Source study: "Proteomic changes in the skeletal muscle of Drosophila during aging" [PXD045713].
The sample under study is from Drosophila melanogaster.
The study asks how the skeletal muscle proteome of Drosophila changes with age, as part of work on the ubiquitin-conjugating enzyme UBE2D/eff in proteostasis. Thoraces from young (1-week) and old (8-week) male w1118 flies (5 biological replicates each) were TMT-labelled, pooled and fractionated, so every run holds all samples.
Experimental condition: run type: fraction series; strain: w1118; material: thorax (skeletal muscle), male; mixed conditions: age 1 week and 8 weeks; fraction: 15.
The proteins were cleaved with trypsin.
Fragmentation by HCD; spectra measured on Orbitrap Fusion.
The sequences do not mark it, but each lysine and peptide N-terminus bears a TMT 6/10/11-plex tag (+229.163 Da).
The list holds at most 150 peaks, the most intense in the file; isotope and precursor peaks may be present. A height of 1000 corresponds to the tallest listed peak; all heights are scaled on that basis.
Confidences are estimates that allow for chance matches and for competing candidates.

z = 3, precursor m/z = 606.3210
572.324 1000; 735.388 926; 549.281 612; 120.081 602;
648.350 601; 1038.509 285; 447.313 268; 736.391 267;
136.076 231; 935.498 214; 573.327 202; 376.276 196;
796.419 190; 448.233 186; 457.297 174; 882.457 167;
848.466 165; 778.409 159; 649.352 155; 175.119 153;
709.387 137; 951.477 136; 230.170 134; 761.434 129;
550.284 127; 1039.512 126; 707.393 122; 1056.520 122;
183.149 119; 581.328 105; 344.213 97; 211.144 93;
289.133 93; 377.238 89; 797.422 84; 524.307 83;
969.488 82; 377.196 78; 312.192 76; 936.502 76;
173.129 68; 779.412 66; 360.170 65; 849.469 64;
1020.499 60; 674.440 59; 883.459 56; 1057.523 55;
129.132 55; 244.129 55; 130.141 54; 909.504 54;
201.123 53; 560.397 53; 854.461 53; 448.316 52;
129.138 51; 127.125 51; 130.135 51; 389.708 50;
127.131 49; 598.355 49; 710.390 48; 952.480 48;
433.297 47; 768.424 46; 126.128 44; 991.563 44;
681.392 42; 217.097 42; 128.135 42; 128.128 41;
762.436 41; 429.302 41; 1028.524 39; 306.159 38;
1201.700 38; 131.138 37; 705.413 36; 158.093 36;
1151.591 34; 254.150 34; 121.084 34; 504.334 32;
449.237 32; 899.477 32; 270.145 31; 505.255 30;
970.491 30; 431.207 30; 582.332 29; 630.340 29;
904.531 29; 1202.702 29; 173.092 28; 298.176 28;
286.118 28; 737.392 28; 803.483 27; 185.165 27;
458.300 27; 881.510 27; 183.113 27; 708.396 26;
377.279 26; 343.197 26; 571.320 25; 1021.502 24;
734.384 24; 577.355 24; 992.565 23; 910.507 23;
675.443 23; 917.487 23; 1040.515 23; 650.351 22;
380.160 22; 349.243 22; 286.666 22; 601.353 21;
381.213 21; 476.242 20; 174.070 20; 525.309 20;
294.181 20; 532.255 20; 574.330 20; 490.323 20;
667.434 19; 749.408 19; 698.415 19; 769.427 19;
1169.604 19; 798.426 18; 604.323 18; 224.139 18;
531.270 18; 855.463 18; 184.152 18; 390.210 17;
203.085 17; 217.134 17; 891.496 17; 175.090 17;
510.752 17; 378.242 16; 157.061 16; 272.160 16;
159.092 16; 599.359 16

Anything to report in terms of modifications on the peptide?
No, nothing to report.

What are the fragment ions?
175.12 y1 +R, 306.16 y2 +M, 377.20 y3 +A, 448.23 y4 +A, 549.28 y5 +T, 648.35 y6 +V, 761.43 y7 +L, 848.47 y8 +S, 935.50 y9 +S, 344.21 b1 +N, 457.30 b2 +I, 572.32 b3 +D, 735.39 b4 +Y, 882.46 b5 +F, 969.49 b6 +S, 1056.52 b7 +S, 1169.60 b8 +L, 158.09 y1-NH3, 289.13 y2-NH3, 360.17 y3-NH3, 431.21 y4-NH3, 531.27 y5-H2O, 532.26 y5-NH3, 630.34 y6-H2O, 917.49 y9-H2O, 951.48 b6-H2O, 1038.51 b7-H2O, 1151.59 b8-H2O, 429.30 a2, 707.39 a4, 854.46 a5, 1028.52 a7, 173.09 internal TA, 173.13 internal SL-CO, 175.09 internal AM-CO, 183.11 internal SL-H2O, 201.12 internal SL, 203.09 internal AM, 244.13 internal TAA, 254.15 internal VTA-H2O, 272.16 internal VTA, 343.20 internal VTAA, 120.08 imm(F), 136.08 imm(Y), 230.17 cleaved tag, 126.13 tag reporter, 127.13 tag reporter, 127.13 tag reporter, 128.13 tag reporter, 128.14 tag reporter, 129.13 tag reporter, 129.14 tag reporter, 130.14 tag reporter, 130.14 tag reporter, 131.14 tag reporter, 121.08 imm(F) isotope, 449.24 y4 isotope, 458.30 b2 isotope, 550.28 y5 isotope, 573.33 b3 isotope, 574.33 b3 2nd isotope, 649.35 y6 isotope, 650.35 y6 2nd isotope, 708.40 a4 isotope, 736.39 b4 isotope, 737.39 b4 2nd isotope, 762.44 y7 isotope, 849.47 y8 isotope, 855.46 a5 isotope, 883.46 b5 isotope, 936.50 y9 isotope, 952.48 b6-H2O isotope, 970.49 b6 isotope, 1039.51 b7-H2O isotope, 1040.52 b7-H2O 2nd isotope, 1057.52 b7 isotope

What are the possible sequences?
NIDYFSSLVTAAMR, 99%

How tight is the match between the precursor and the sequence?
A theoretical m/z of 606.3203 puts the error at +1.1 ppm.

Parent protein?
Probable cytochrome P450 9h1 (Cyp9h1, Q9V6H1), residues 251 to 264; the same sequence is also encoded elsewhere (other genes: 1).

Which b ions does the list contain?
b1, b2, b3, b4, b5, b6, b7 and b8.